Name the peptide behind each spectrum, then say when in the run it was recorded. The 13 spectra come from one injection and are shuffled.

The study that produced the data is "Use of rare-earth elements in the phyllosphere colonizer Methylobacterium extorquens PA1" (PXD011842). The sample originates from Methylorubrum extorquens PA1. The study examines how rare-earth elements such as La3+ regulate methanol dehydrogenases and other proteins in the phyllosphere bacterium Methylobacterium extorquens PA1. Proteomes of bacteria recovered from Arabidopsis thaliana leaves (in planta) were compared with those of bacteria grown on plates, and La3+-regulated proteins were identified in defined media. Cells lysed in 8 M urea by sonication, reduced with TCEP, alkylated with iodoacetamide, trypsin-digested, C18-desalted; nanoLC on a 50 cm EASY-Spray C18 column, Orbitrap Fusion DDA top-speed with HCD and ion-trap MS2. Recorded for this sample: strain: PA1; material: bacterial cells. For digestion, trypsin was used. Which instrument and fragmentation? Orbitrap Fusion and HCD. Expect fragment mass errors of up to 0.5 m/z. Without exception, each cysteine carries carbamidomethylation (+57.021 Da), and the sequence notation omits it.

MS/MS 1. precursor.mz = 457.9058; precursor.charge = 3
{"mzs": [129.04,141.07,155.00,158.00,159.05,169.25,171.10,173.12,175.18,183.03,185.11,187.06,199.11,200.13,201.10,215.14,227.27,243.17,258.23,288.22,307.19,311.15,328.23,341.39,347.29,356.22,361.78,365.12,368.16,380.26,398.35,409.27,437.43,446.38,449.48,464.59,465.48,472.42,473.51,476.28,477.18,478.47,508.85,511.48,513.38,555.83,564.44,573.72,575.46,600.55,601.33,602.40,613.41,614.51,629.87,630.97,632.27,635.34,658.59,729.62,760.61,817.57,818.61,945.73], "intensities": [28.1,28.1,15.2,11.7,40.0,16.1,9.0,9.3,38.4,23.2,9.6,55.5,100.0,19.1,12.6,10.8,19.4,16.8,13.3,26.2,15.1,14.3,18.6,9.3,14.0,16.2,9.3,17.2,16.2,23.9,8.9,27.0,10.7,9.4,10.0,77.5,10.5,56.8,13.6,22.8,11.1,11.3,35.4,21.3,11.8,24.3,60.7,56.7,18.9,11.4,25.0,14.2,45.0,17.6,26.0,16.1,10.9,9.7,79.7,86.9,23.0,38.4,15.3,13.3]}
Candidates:
  LLEAQGFHETAR	high, 99%
Explained peaks: [(175.18, "y(1)"), (199.11, "a(2)"), (227.27, "b(2)"), (328.23, "a(3)"), (347.29, "y(3)"), (356.22, "b(3)"), (380.26, "b(7)++"), (409.27, "y(7)++ or b(4)-H2O"), (476.28, "y(4)"), (508.85, "y(9)++"), (513.38, "b(9)++"), (573.72, "y(10)++"), (613.41, "y(5)"), (614.51, "y(5) isotope"), (629.87, "y(11)++"), (760.61, "y(6)"), (817.57, "y(7)"), (818.61, "y(7) isotope"), (945.73, "y(8)")]
tR = 33.9 min

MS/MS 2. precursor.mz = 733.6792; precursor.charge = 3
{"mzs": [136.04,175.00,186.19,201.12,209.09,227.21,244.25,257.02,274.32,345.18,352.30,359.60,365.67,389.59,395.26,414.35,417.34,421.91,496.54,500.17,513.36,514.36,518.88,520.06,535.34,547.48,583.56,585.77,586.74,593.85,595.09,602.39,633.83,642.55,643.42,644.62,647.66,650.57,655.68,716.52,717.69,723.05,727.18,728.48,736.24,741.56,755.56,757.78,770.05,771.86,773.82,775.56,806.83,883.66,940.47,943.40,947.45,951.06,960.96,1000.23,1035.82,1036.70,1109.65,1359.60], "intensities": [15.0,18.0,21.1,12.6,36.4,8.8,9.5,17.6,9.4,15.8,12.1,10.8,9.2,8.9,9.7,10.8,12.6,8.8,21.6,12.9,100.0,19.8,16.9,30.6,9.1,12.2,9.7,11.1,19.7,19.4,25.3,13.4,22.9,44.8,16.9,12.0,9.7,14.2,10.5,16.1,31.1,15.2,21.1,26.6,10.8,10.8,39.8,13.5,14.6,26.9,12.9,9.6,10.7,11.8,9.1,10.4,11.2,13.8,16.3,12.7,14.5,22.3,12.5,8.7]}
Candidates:
  AHTAFDEMNGGGAGQLEPAAVR	high, 99%
Explained peaks: [(175.00, "y(1)"), (209.09, "b(2)"), (274.32, "y(2)"), (345.18, "y(3)"), (513.36, "y(5)"), (514.36, "y(5) isotope"), (585.77, "b(12)-H2O++"), (595.09, "b(12)++"), (642.55, "y(6)"), (723.05, "b(15)++"), (755.56, "y(7)"), (883.66, "y(8) or b(18)-H2O++"), (940.47, "y(9)")]
tR = 54.4 min

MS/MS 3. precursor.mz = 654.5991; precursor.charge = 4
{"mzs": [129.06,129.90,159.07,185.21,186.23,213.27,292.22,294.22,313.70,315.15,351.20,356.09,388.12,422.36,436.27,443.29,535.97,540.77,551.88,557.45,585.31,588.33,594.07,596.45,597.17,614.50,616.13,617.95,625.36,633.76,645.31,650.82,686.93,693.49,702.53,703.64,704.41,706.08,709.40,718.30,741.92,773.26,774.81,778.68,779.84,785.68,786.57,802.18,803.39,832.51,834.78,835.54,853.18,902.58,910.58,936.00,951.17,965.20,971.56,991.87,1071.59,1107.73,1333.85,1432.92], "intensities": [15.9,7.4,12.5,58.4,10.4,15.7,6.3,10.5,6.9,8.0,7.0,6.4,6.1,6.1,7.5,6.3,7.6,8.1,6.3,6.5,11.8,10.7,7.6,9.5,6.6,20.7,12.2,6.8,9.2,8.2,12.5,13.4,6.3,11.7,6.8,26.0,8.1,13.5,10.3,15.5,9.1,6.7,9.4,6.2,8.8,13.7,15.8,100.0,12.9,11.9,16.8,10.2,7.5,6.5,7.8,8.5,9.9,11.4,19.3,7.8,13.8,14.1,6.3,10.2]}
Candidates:
  IVSGDKSLLMWTDVVHMPAIQFK	high, 99%
Explained peaks: [(159.07, "immonium W"), (185.21, "a(2)"), (213.27, "b(2)"), (294.22, "y(2)"), (422.36, "y(3)"), (535.97, "y(9)++"), (616.13, "b(11)++"), (693.49, "y(12)++"), (703.64, "y(6)"), (774.81, "b(21)+++"), (786.57, "y(13)++"), (802.18, "y(21)+++"), (965.20, "y(16)++"), (971.56, "y(8)")]
tR = 94.9 min

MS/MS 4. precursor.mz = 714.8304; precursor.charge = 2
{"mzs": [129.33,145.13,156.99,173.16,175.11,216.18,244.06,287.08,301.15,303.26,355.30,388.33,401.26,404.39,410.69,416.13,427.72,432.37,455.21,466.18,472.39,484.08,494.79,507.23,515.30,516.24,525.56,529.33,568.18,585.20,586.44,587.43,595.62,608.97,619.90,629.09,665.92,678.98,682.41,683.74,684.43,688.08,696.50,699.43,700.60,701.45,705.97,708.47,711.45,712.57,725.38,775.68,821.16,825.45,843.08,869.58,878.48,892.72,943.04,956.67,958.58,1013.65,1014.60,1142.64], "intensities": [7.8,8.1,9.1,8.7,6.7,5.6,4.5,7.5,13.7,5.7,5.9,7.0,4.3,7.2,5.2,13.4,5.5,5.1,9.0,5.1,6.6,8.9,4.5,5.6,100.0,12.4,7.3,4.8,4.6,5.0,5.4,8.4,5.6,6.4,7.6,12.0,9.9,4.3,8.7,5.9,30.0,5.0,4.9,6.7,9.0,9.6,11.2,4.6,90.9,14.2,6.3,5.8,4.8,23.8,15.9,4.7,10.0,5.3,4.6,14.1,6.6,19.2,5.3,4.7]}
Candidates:
  TANEGMNPVPNER	high, 99%
Explained peaks: [(145.13, "a(2)"), (173.16, "b(2)"), (175.11, "y(1)"), (388.33, "a(4)"), (401.26, "y(3)-NH3"), (416.13, "b(4)"), (455.21, "b(5)-H2O"), (515.30, "y(4)"), (516.24, "y(4) isotope"), (629.09, "y(11)++"), (705.97, "prec-H2O++"), (711.45, "y(6)"), (712.57, "y(6) isotope"), (825.45, "y(7)"), (956.67, "y(8)"), (1013.65, "y(9)"), (1014.60, "y(9) isotope"), (1142.64, "y(10)")]
tR = 30.0 min

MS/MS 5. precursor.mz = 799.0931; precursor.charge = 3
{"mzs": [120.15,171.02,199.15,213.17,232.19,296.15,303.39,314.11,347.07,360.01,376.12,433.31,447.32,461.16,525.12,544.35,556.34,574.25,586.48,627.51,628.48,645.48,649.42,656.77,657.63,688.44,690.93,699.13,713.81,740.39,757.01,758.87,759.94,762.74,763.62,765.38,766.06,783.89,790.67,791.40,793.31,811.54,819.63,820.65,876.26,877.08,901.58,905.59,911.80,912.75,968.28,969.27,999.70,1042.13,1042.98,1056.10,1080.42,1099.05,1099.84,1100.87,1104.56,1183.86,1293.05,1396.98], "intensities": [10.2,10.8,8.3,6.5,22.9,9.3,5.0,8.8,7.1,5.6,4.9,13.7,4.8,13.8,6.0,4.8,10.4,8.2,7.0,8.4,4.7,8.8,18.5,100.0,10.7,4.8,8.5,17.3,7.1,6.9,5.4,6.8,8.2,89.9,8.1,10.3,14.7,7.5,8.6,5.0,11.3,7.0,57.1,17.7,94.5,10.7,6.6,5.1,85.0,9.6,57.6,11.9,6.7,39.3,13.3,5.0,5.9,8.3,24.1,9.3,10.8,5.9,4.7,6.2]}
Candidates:
  TPDFLALNPDGRVPTLVLEDGR	high, 99%
Explained peaks: [(120.15, "immonium F"), (171.02, "a(2)"), (199.15, "b(2)"), (232.19, "y(2)"), (296.15, "b(3)-H2O"), (314.11, "b(3)"), (347.07, "y(3)"), (461.16, "b(4)"), (556.34, "b(5)-H2O"), (574.25, "b(5)"), (645.48, "b(6)"), (649.42, "b(12)++"), (656.77, "y(12)++"), (688.44, "y(6)"), (699.13, "b(13)++"), (713.81, "y(13)++"), (740.39, "b(7)-H2O"), (762.74, "y(14)++"), (765.38, "y(21)+++"), (793.31, "prec-H2O+++"), (819.63, "y(15)++"), (876.26, "y(16)++"), (911.80, "y(17)++"), (968.28, "y(18)++"), (999.70, "y(9)"), (1080.42, "y(10)-H2O"), (1099.05, "y(20)++")]
tR = 90.0 min

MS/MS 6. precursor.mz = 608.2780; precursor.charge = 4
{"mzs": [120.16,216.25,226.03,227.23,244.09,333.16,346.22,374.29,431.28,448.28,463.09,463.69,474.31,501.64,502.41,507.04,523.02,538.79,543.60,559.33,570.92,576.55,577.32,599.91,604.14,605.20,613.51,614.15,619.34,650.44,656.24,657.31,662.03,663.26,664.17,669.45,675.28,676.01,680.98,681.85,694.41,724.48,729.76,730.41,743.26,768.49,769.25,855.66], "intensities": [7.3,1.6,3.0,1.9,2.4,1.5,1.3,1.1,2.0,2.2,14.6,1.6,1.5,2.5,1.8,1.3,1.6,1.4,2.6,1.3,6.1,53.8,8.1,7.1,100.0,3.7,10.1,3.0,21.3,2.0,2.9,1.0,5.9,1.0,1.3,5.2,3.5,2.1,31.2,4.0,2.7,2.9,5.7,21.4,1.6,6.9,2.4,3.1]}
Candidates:
  QDFGQQPQDGRENQGRDNQGR	high, 99%
Explained peaks: [(120.16, "immonium F"), (226.03, "b(2)-H2O"), (244.09, "b(2)"), (448.28, "b(4)"), (463.09, "y(12)+++"), (576.55, "y(15)+++"), (604.14, "prec-H2O++++"), (619.34, "y(16)+++"), (680.98, "y(18)+++")]
tR = 15.1 min

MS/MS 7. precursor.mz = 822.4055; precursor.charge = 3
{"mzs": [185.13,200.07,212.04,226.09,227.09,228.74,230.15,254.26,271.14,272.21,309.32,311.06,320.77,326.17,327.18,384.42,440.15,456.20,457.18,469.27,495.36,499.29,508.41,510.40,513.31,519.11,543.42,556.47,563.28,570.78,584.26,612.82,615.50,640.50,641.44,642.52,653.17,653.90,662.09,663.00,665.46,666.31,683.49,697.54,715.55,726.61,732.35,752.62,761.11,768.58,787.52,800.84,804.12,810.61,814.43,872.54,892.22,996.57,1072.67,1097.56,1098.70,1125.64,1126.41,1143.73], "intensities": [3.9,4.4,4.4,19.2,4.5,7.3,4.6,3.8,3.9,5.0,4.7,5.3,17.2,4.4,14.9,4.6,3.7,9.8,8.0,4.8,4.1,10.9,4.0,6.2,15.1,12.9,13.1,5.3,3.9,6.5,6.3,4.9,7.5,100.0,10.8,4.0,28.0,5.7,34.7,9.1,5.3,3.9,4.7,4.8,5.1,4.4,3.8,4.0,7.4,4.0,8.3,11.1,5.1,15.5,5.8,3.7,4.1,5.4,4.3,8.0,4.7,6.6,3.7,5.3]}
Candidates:
  QAAQSQTAQTGAPQTADGIPSPSPR	high, 99%
Explained peaks: [(271.14, "b(3)"), (320.77, "y(6)++"), (456.20, "y(4)"), (469.27, "b(5)-NH3"), (543.42, "y(5)"), (640.50, "y(6)"), (641.44, "y(6) isotope"), (653.17, "y(13)-H2O++"), (662.09, "y(13)++"), (715.55, "b(7)"), (810.61, "y(8)"), (1072.67, "b(11)"), (1143.73, "b(12)")]
tR = 42.3 min

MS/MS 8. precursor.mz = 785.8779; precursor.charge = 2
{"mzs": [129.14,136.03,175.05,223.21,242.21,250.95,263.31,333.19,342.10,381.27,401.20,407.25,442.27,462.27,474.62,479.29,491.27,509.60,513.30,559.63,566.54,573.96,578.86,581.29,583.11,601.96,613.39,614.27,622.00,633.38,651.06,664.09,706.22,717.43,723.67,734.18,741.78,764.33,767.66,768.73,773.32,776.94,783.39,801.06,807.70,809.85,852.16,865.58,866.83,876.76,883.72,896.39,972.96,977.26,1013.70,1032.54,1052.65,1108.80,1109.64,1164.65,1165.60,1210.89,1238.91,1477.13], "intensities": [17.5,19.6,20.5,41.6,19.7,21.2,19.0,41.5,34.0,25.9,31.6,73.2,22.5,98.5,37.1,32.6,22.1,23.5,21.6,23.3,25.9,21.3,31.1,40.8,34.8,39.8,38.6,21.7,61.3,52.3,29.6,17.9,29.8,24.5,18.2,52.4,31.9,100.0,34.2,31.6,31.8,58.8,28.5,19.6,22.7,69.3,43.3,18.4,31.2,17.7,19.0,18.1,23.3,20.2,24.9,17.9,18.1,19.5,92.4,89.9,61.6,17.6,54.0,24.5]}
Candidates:
  SYRPETLFDETGR	high, 99%
Explained peaks: [(136.03, "immonium Y"), (175.05, "y(1)"), (223.21, "a(2)"), (333.19, "y(3)"), (407.25, "b(3)"), (462.27, "y(4)"), (573.96, "y(10)-H2O++"), (583.11, "y(10)++"), (633.38, "b(5)"), (717.43, "b(6)-NH3"), (776.94, "prec-H2O++"), (1109.64, "b(9)"), (1164.65, "y(10)"), (1165.60, "y(10) isotope")]
tR = 48.9 min

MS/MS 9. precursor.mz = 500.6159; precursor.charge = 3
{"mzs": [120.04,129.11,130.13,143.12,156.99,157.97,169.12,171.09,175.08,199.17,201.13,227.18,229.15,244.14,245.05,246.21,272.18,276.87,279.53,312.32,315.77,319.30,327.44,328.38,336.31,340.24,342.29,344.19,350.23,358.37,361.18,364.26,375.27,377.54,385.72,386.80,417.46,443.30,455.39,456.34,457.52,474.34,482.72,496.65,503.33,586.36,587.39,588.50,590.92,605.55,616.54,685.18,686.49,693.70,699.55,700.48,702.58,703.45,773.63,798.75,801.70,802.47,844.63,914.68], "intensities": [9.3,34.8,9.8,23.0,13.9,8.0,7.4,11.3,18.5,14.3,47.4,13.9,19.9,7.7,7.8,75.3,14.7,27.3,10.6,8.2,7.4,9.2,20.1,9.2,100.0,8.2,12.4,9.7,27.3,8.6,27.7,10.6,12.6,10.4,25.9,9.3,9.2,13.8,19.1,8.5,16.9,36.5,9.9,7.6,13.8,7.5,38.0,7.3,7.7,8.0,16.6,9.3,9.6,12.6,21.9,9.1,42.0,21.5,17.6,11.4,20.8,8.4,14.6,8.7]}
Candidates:
  LGRQPFVDLIDAR	high, 99%
Explained peaks: [(120.04, "immonium F"), (143.12, "a(2)"), (171.09, "b(2)"), (175.08, "y(1)"), (246.21, "y(2)"), (276.87, "b(5)++"), (327.44, "b(3)"), (350.23, "b(6)++"), (361.18, "y(3)"), (455.39, "b(4)"), (457.52, "b(8)++"), (474.34, "y(4)"), (587.39, "y(5) or y(10)++"), (699.55, "b(6)"), (700.48, "b(6) isotope"), (702.58, "y(6)"), (703.45, "y(6) isotope"), (801.70, "y(7)")]
tR = 64.4 min

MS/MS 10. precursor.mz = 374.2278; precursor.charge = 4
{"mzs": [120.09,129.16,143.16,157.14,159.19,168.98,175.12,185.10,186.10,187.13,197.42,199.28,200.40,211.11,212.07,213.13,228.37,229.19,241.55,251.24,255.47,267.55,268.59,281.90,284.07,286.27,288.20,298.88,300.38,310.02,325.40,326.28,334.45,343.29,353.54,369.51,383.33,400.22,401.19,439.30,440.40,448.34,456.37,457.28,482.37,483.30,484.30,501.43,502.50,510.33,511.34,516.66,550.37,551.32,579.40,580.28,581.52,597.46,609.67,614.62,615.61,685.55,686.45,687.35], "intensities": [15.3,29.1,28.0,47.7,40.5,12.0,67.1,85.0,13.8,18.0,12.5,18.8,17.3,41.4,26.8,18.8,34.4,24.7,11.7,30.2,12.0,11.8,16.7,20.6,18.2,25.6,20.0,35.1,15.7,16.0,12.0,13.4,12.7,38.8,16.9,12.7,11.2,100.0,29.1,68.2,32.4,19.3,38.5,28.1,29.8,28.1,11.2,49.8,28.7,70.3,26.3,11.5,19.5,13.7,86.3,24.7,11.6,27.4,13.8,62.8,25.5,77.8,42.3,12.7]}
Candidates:
  ARPNASVIALTPKR	high, 99%
Explained peaks: [(157.14, "y(1)-H2O"), (175.12, "y(1)"), (228.37, "b(2)"), (251.24, "y(4)++"), (286.27, "y(2)-NH3"), (325.40, "b(3)"), (383.33, "y(3)-NH3"), (400.22, "y(3) or y(7)++"), (439.30, "b(4)"), (501.43, "y(4)"), (510.33, "b(5)"), (511.34, "b(5) isotope"), (579.40, "b(6)-H2O"), (580.28, "b(6)-H2O isotope"), (597.46, "b(6) or y(5)-NH3"), (614.62, "y(5)"), (615.61, "y(5) isotope"), (685.55, "y(6)"), (686.45, "y(6) isotope")]
tR = 29.4 min

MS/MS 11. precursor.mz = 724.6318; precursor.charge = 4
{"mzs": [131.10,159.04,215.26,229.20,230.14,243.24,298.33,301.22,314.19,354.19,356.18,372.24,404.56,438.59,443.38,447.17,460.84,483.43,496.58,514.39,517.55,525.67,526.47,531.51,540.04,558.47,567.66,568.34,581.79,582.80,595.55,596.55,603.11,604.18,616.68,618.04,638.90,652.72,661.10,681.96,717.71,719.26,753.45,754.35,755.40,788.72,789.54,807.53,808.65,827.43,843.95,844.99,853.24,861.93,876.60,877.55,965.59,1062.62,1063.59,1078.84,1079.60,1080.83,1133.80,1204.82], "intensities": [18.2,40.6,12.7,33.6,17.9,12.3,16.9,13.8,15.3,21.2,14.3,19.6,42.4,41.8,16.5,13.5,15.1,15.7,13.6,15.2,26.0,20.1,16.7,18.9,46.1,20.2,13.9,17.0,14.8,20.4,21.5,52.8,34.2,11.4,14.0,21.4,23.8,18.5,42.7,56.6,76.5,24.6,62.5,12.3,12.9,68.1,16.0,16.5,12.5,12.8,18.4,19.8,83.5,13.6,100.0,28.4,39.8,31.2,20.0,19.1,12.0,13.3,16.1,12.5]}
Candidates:
  SAPLRLDPDILEAAASAAAWPFEEARK	high, 99%
Explained peaks: [(131.10, "a(2)"), (483.43, "b(9)++"), (540.04, "b(10)++"), (596.55, "b(11)++"), (603.11, "y(10)++"), (661.10, "b(12)++"), (681.96, "y(12)++"), (717.71, "y(13)++"), (788.72, "y(15)++"), (853.24, "y(16)++"), (876.60, "y(7)"), (877.55, "y(7) isotope"), (965.59, "b(9)"), (1062.62, "y(8)"), (1063.59, "y(8) isotope"), (1204.82, "y(10)")]
tR = 104.5 min

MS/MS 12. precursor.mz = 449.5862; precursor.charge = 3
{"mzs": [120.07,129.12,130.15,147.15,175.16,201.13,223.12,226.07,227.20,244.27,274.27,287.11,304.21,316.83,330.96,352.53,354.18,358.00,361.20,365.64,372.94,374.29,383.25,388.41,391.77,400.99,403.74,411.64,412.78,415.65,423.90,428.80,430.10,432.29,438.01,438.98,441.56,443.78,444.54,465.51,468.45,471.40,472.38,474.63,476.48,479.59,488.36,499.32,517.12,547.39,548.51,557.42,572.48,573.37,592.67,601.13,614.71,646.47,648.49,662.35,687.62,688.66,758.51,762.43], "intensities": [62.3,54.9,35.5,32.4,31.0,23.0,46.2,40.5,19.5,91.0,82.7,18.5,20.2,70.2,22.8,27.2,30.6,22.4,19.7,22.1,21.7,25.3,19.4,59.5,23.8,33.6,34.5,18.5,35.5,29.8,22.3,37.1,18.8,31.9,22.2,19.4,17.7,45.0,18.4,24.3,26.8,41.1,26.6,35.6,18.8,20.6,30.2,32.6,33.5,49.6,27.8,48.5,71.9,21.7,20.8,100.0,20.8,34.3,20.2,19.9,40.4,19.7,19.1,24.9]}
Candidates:
  FRKDIDTVQPK	high, 99%
Explained peaks: [(120.07, "immonium F"), (147.15, "y(1)"), (244.27, "y(2)"), (274.27, "b(4)++"), (304.21, "b(2)"), (330.96, "b(5)++"), (388.41, "b(6)++"), (432.29, "b(3)"), (443.78, "prec-H2O+++"), (471.40, "y(4)"), (488.36, "b(8)++"), (547.39, "b(4)"), (572.48, "y(5)"), (573.37, "y(5) isotope"), (601.13, "b(10)++")]
tR = 19.3 min

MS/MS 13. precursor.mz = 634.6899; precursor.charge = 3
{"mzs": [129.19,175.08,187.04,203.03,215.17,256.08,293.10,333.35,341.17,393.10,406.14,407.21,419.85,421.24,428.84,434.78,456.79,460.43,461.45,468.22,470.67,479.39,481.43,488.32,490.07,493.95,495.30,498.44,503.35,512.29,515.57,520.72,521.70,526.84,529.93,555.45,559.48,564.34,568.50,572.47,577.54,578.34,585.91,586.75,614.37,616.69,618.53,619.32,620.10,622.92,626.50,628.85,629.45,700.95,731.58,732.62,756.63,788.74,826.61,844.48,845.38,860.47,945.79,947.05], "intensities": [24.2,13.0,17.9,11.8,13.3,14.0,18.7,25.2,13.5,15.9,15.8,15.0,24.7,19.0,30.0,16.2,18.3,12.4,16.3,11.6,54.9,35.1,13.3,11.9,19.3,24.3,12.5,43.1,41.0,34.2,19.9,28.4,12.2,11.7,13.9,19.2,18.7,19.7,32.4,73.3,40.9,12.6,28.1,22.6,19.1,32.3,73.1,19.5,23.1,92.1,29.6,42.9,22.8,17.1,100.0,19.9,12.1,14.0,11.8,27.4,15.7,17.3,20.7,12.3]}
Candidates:
  VRIEKETTTIIDGLGEK	high, 99%
Explained peaks: [(333.35, "y(3)"), (428.84, "b(7)++"), (479.39, "b(8)++"), (481.43, "b(4)-NH3"), (498.44, "b(4)"), (503.35, "y(5)"), (512.29, "y(14)+++"), (529.93, "b(9)++"), (577.54, "b(10)-H2O++"), (618.53, "y(6)"), (626.50, "b(5)"), (628.85, "prec-H2O+++"), (731.58, "y(7)"), (732.62, "y(7) isotope"), (844.48, "y(8)"), (845.38, "y(8) isotope"), (945.79, "y(9)")]
tR = 42.0 min